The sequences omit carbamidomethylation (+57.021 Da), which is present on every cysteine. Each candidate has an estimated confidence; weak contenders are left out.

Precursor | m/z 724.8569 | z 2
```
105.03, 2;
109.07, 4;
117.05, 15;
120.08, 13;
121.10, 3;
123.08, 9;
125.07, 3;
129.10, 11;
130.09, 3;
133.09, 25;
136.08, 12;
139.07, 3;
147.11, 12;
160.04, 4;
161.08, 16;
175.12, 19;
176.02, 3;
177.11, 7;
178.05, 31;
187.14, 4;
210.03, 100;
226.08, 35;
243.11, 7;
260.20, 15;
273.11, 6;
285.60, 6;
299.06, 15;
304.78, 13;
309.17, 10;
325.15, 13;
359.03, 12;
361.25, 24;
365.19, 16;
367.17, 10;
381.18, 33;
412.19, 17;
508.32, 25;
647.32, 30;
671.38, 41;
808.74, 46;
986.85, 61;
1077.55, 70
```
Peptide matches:
1) ENQGTTFYFTLK (prob. 99%)
Elemental formula: C67H97N15O21
Calculated monoisotopic mass: 1447.6983 Da
Error: +0.6 ppm
Bonds covered: 6 of 11
Matched peaks:
```
105.03, 2 <?>;
109.07, 4 <?>;
117.05, 15 <?>;
120.08, 13 <imm. F>;
121.10, 3 <?>;
123.08, 9 <?>;
125.07, 3 <?>;
129.10, 11 <y1-H2O>;
130.09, 3 <y1-NH3>;
133.09, 25 <?>;
136.08, 12 <imm. Y>;
139.07, 3 <?>;
147.11, 12 <y1>;
160.04, 4 <?>;
161.08, 16 <?>;
175.12, 19 <?>;
176.02, 3 <?>;
177.11, 7 <?>;
178.05, 31 <?>;
187.14, 4 <?>;
210.03, 100 <?>;
226.08, 35 <b2-H2O>;
243.11, 7 <?>;
260.20, 15 <y2>;
273.11, 6 <?>;
285.60, 6 <?>;
299.06, 15 <?>;
304.78, 13 <?>;
309.17, 10 <?>;
325.15, 13 <?>;
359.03, 12 <?>;
361.25, 24 <y3>;
365.19, 16 <?>;
367.17, 10 <?>;
381.18, 33 <?>;
412.19, 17 <internal TFY>;
508.32, 25 <y4>;
647.32, 30 <?>;
671.38, 41 <y5>;
808.74, 46 <?>;
986.85, 61 <?>;
1077.55, 70 <y9>
```

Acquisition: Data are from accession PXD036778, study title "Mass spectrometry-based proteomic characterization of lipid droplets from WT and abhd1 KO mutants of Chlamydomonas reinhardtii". The sample material stems from Chlamydomonas reinhardtii. Lipid droplets isolated by sucrose gradient flotation from French-press lysed N-starved cells, detergent and salt washed, trypsin digested, nanoLC-MS/MS on Q Exactive HF, label-free. Recorded for this sample: material: isolated lipid droplets; treatment: nitrogen starvation; genotype: abhd1-1 knockout. The protease here was trypsin. Recorded on Q Exactive HF.